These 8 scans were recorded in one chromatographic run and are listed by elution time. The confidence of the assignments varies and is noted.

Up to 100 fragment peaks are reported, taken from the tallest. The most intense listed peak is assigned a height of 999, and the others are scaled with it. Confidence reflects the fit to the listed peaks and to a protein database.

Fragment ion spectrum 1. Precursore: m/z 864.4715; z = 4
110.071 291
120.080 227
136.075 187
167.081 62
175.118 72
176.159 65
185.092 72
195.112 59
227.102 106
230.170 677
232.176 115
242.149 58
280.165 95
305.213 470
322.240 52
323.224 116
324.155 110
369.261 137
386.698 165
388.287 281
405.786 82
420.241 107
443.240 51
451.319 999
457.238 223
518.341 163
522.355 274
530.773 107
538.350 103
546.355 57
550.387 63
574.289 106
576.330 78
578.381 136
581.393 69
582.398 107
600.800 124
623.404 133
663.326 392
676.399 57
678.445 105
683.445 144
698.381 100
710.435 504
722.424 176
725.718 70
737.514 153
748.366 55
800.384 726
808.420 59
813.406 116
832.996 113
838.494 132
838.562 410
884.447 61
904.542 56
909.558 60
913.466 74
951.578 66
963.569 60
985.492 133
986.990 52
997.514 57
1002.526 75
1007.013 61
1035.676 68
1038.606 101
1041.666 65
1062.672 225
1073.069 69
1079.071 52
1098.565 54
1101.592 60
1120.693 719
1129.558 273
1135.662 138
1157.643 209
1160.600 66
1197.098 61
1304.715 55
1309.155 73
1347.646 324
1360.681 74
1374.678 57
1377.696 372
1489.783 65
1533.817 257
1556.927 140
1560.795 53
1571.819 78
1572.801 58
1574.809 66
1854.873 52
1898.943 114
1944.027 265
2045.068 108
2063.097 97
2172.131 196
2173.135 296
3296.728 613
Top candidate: [TMTpro]-K[TMTpro]TPQGPPEIYSDTQFPSLQSTAK[TMTpro] with a sodium ion in place of a proton (+21.982 Da); the site is not settled
Assignment confidence: fairly high
Alternatives: n/a
Peak labels: immonium F at 120.080 | immonium Y at 136.075 | whole tag at 305.213 | internal PPE at 324.155 | b1++ at 369.261 | y1 at 451.319 | y2 at 522.355 | y3 at 623.404 | y4 at 710.435 | b8++ at 722.424 | b1 at 737.514 | y5 at 838.494 | b2 at 838.562 | y6 at 951.578 | y15-H2O++ at 997.514 | y7 at 1038.606 | b5 at 1120.693 | y8 at 1135.662 | b15++ at 1160.600 | y21++ at 1309.155 | b9 at 1556.927 | y14 at 1898.943 | b12 at 1944.027 | b13 at 2045.068 | b14 at 2173.135

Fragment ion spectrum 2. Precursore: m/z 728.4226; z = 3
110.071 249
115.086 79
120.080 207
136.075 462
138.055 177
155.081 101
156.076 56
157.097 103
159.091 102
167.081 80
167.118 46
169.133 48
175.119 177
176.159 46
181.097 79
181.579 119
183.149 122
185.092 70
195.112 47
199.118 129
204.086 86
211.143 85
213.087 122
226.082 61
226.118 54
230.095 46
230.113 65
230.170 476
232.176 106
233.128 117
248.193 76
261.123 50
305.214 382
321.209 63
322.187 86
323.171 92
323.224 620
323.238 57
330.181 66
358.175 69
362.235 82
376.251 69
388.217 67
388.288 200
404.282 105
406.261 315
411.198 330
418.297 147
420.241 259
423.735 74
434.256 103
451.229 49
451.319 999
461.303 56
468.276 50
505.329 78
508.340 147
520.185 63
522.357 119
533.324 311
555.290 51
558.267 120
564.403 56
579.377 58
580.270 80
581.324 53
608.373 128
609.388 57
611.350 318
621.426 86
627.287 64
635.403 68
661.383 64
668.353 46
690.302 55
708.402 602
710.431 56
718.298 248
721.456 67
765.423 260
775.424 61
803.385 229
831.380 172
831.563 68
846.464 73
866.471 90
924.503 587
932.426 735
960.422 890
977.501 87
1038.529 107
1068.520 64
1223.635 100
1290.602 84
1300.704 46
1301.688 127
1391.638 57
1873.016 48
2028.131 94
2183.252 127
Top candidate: [TMTpro]-GVFITN[Deamidated]ETGQPLIGK[TMTpro]
Assignment confidence: medium
Alternatives: [TMTpro]-GVFITNETGQ[Deamidated]PLIGK[TMTpro], very low
Peak labels (first sequence): immonium F at 120.080 | whole tag at 305.214 | b1 at 362.235 | y1 at 451.319 | b2 at 461.303 | y2 at 508.340 | b3 at 608.373 | y3 at 621.426 | b4 at 721.456 | y5 at 831.563 | parent at 2183.252

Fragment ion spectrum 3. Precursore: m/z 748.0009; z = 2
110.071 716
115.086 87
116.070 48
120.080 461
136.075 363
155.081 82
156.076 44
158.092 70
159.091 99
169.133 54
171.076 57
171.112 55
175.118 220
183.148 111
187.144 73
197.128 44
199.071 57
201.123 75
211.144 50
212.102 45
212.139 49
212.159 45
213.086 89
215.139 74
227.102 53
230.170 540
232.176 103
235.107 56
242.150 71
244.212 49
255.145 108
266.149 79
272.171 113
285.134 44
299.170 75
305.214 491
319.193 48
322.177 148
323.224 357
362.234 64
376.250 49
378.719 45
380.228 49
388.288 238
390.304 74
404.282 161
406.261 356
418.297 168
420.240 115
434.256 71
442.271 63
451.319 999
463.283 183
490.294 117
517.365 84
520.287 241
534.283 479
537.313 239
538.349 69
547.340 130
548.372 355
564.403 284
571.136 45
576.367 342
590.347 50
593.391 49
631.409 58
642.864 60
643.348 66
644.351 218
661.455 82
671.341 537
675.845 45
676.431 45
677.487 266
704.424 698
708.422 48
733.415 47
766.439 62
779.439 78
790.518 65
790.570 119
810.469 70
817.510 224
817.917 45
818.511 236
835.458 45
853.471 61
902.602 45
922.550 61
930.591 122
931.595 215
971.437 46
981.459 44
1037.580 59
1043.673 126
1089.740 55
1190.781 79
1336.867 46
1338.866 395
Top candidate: [TMTpro]-TGIQILLK[TMTpro] as its M+1 isotope
Assignment confidence: high
Alternatives: n/a
Peak labels: internal GIQ at 299.170 | whole tag at 305.214 | b1 at 406.261 | y1 at 451.319 | b2 at 463.283 | a3 at 548.372 | y2 at 564.403 | b3 at 576.367 | a4 at 676.431 | y3 at 677.487 | b4 at 704.424 | y4 at 790.570 | b5 at 817.510 | b5 isotope at 818.511 | a6 at 902.602 | b6 at 930.591 | b6 isotope at 931.595 | b7 at 1043.673

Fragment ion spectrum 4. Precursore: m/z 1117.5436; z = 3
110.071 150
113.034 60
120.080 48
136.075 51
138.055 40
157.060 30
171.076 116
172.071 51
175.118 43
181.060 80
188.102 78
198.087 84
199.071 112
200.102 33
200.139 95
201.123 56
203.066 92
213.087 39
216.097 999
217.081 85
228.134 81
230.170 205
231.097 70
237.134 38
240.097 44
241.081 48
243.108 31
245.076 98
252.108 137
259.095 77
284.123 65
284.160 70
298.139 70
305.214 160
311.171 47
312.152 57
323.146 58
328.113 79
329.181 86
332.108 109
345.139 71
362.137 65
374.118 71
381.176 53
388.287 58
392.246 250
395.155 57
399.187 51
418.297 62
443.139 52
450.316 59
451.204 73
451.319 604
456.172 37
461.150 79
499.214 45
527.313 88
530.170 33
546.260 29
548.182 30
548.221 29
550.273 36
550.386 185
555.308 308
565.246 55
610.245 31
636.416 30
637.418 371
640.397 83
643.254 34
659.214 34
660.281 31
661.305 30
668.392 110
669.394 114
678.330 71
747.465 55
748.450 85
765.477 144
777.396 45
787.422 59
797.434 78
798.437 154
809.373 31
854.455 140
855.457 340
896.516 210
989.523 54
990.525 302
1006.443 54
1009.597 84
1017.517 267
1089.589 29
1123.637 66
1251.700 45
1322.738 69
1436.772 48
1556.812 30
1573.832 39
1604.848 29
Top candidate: TNISDEESEQATEMLVHNAQNLMQSVK[TMTpro]
Assignment confidence: high
Alternatives: n/a
Peak labels: immonium H at 110.071 | a2 at 188.102 | b2-H2O at 198.087 | b2-NH3 at 199.071 | b2 at 216.097 | whole tag at 305.214 | b3-H2O at 311.171 | b3-NH3 at 312.152 | internal HNA at 323.146 | b3 at 329.181 | internal SDE at 332.108 | internal SEQ at 345.139 | internal TEM at 362.137 | internal DEE at 374.118 | b4-NH3 at 399.187 | internal HNAQ at 451.204 | y1 at 451.319 | internal SDEE at 461.150 | y2 at 550.386 | y3 at 637.418 | b6-NH3 at 643.254 | b6 at 660.281 | y4-H2O at 747.465 | y4-NH3 at 748.450 | y4 at 765.477 | y11++ at 787.422 | y5 at 896.516 | y6 at 1009.597 | y7 at 1123.637 | y8 at 1251.700 | y9 at 1322.738 | y10 at 1436.772 | y11-NH3 at 1556.812 | y11 at 1573.832

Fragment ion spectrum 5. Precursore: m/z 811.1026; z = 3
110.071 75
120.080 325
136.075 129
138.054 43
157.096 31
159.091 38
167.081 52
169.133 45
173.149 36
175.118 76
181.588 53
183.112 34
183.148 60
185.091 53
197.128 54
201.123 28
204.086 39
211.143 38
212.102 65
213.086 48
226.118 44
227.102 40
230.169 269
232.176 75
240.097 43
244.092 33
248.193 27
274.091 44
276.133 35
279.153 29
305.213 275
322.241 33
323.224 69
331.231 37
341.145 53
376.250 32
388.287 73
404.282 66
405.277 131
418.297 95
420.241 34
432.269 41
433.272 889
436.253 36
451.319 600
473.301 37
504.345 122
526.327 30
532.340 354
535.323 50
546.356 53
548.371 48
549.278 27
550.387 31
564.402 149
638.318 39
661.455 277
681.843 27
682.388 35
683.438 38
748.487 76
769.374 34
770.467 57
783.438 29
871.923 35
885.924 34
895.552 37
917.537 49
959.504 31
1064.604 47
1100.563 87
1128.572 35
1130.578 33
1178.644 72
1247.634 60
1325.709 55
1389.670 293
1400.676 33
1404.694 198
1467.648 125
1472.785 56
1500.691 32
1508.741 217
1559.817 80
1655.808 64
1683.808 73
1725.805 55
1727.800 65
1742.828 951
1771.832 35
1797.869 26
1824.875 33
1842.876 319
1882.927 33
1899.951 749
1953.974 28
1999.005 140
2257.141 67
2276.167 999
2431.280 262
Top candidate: unidentified

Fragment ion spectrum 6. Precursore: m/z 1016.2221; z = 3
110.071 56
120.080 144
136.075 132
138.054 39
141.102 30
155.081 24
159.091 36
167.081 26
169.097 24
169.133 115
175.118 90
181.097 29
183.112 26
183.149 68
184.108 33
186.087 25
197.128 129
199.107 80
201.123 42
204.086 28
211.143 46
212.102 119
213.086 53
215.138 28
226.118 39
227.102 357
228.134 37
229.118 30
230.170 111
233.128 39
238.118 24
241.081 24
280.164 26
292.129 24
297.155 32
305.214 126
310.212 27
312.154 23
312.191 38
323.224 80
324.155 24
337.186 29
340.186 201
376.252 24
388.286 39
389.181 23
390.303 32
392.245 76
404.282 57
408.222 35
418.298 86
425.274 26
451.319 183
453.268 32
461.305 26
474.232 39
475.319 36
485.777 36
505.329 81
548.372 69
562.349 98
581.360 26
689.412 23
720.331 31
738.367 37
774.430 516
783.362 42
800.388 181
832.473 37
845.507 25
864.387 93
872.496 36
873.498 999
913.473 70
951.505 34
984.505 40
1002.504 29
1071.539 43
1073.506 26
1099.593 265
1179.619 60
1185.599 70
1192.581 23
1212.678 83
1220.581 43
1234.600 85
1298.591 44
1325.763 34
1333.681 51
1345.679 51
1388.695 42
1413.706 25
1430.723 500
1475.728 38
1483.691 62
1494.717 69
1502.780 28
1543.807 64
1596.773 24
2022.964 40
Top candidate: [TMTpro]-SLGPDVPELIILPVYSALPSEM[Oxidation]QTR as its M+1 isotope
Assignment confidence: fairly high
Alternatives: [TMTpro]-SLGPDVPELIILPVYSALP[Oxidation]SEMQTR as its M+1 isotope, very low
Localization is not certain.
Peak labels (first sequence): immonium Y at 136.075 | y1 at 175.118 | whole tag at 305.214 | internal LPV at 310.212 | internal PDV at 312.154 | internal PEL at 340.186 | b1 at 392.245 | internal PELI at 453.268 | b2 at 505.329 | b3 at 562.349 | b5 at 774.430 | y7-CH4SO at 800.388 | a6 at 845.507 | y7 at 864.387 | b6 at 873.498 | y8-CH4SO at 913.473 | y9-CH4SO at 984.505 | y10-CH4SO at 1071.539 | b8 at 1099.593 | b9 at 1212.678 | y11-CH4SO at 1234.600 | y11 at 1298.591 | b10 at 1325.763 | y13-CH4SO at 1430.723 | y13 at 1494.717 | y14-CH4SO at 1543.807

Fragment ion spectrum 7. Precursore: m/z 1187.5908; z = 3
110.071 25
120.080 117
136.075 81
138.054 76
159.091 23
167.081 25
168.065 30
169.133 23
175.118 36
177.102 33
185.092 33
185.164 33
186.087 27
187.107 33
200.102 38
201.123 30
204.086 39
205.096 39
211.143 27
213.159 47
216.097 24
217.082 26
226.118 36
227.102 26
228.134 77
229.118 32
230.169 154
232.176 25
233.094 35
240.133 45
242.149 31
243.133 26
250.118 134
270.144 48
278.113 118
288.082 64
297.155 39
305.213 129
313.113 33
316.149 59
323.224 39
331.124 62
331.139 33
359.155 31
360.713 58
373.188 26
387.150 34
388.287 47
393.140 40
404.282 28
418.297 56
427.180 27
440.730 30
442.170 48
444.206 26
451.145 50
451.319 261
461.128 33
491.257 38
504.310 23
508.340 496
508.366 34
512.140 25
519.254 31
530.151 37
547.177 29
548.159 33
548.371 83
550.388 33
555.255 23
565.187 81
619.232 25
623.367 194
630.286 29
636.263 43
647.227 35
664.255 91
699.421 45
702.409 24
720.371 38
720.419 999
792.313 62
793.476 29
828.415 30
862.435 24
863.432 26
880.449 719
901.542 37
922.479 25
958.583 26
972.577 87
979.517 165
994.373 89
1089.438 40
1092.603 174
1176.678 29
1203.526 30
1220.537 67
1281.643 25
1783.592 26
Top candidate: NYDGDVQSDILAQGFGSLGLMTSVLVC[Carbamidomethyl]PDGK[TMTpro]
Assignment confidence: fairly high
Alternatives: n/a
Peak labels: immonium F at 120.080 | immonium Y at 136.075 | internal GF-CO at 177.102 | internal VL-CO at 185.164 | internal QG at 186.087 | internal SV at 187.107 | internal AQ at 200.102 | internal SL at 201.123 | internal GF at 205.096 | internal VL at 213.159 | internal QS at 216.097 | internal VQ at 228.134 | internal DI at 229.118 | internal MT at 233.094 | a2 at 250.118 | b2 at 278.113 | internal DGD at 288.082 | whole tag at 305.213 | internal QSD-H2O at 313.113 | internal SDI at 316.149 | internal QSD at 331.124 | y4++ at 360.713 | internal LVC[Carbamidomethyl] at 373.188 | internal DGDV at 387.150 | b3 at 393.140 | y5++ at 440.730 | internal QSDI at 444.206 | internal YDGD at 451.145 | y1 at 451.319 | y2 at 508.340 | b5-H2O at 547.177 | b5-NH3 at 548.159 | b5 at 565.187 | y3 at 623.367 | a6 at 636.263 | b6-NH3 at 647.227 | b6 at 664.255 | y4-H2O at 702.409 | y4 at 720.419 | b7 at 792.313 | y5-H2O at 862.435 | y5-H2O isotope at 863.432 | y5 at 880.449 | y6 at 979.517 | b9 at 994.373 | b10-H2O at 1089.438 | y7 at 1092.603 | b11 at 1220.537

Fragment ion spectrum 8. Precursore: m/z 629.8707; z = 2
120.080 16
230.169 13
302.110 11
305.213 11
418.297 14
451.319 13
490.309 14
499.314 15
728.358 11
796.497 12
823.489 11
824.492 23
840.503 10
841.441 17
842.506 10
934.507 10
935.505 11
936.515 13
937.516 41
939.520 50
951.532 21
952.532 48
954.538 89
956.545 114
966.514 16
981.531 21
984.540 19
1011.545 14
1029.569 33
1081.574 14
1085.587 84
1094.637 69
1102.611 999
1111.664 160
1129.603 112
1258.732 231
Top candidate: [TMTpro]-ILALLENF with a sodium ion in place of a proton (+21.982 Da); the site is not settled
Assignment confidence: low
Alternatives: n/a
Peak labels: immonium F at 120.080 | whole tag at 305.213 | b1 at 418.297 | y6 at 728.358 | y7 at 841.441 | parent at 1258.732

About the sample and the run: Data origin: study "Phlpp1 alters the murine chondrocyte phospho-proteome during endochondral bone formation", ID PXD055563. The biological source of the sample is Mus musculus. Sample details: material: chondrocytes; extract: total protein (unenriched); fraction: 10. The sample was digested using trypsin. Run on Orbitrap Fusion Lumos.